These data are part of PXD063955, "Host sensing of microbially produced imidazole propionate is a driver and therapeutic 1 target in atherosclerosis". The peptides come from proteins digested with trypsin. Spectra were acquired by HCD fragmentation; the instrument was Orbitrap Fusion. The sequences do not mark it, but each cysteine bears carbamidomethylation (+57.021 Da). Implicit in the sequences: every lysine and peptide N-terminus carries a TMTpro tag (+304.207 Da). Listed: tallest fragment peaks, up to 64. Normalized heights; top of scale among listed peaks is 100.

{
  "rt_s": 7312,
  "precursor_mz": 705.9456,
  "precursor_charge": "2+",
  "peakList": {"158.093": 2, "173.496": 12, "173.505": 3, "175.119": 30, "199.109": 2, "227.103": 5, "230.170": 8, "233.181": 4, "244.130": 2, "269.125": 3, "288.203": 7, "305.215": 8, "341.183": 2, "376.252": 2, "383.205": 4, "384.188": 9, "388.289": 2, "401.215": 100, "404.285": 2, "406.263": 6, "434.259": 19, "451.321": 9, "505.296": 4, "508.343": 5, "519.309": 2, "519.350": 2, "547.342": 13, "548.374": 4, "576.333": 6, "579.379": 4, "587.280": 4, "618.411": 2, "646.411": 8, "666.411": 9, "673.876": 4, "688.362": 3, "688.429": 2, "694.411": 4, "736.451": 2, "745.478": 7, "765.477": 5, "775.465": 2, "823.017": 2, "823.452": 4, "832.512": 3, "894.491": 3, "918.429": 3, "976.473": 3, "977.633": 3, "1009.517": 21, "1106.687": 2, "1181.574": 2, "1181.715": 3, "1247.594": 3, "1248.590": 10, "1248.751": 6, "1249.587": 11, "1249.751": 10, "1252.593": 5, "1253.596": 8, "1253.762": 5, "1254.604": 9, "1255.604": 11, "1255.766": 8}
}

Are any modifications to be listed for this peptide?
No, none.

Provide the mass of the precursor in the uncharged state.
Result 1409.877 Da; calc: (m/z − 1.00728) × 2.

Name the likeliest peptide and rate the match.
{"ELVVSAGK": 0.99}

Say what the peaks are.
305.22  cleaved tag
406.26  a1
434.26  b1
451.32  y1
508.34  y2
519.35  a2
547.34  b2
579.38  y3
618.41  a3
646.41  b3
666.41  y4
745.48  b4
765.48  y5
832.51  b5
977.63  y7
Probably co-isolated: ELFEADPER [z=2] - y1 175.12, y3 401.22, y5 587.28, b3 694.41, b4 823.45, b5 894.49, y8 976.47, b6 1009.52